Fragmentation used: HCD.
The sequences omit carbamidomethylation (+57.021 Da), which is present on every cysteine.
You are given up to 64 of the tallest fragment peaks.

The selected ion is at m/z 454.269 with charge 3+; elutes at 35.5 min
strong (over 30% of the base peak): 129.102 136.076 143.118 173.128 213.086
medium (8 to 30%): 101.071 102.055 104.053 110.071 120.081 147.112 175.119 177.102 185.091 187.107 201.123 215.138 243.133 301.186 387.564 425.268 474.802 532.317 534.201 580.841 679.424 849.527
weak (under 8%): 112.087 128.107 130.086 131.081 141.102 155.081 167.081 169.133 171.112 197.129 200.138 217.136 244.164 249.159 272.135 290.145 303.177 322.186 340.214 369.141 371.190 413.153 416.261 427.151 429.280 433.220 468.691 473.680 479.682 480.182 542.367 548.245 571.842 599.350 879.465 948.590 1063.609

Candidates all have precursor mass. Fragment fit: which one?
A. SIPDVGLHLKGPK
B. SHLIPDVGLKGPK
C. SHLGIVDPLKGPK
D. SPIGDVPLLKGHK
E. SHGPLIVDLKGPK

Answer A: SIPDVGLHLKGPK. Ion matches (b and y): 14 for A, 5 for B, 5 for C, 4 for D and 6 for E.

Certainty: very strong, 99%
Labelled peaks: {"a2": 173.128, "y1-H2O": 129.102, "b2": 201.123, "y11++": 580.841, "immonium H": 110.071, "y10++": 532.317, "y9++": 474.802, "y8": 849.527, "y1": 147.112, "y3": 301.186, "y11+++": 387.564, "y6": 679.424, "y8++": 425.268, "y5": 542.367, "y1-NH3": 130.086, "y4": 429.280, "y9": 948.590, "y2": 244.164, "y6++": 340.214, "y11-H2O++": 571.842}